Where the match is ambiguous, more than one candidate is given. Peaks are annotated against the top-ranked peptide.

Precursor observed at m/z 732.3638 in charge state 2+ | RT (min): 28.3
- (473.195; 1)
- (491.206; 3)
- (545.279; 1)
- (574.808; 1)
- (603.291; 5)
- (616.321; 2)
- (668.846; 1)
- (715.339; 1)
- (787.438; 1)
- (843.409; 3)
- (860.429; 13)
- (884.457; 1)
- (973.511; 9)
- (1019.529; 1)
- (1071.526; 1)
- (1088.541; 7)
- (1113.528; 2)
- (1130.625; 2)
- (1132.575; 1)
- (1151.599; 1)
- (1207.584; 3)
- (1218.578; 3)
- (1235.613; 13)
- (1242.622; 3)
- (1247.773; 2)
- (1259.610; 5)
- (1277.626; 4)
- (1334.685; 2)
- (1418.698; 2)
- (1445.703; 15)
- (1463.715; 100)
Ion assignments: 603.29 = y4 | 860.43 = y6 | 973.51 = y7 | 1088.54 = y8 | 1235.61 = y9 | 1334.69 = y10 | 491.21 = b4 | 1259.61 = b10 | 1071.53 = y8-NH3 | 1218.58 = y9-NH3 | 473.20 = b4-H2O | 715.34 = b6-NH3 | 843.41 = b7-H2O | 1113.53 = b9-H2O | 1242.62 = b10-NH3 | 1463.72 = parent
Best candidate: EVFDLKERNQW [99%]
Mods: none
Chemical formula: C66H98N18O20
Monoisotopic mass: 1462.7205 Da
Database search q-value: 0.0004
Taxon: Homo sapiens
Neutral mass: 1462.713 Da

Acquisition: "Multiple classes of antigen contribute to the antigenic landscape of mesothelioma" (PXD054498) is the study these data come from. The sample analysed here came from Homo sapiens. Conditions of this sample: material: pleural effusion cells; clinical group: epithelioid malignant pleural mesothelioma; extract: HLA class I peptides (W6/32 immunoprecipitation). Take into account that no protease digestion was applied to these peptides. For these measurements the instrument was Bruker Daltonics timsTOF series.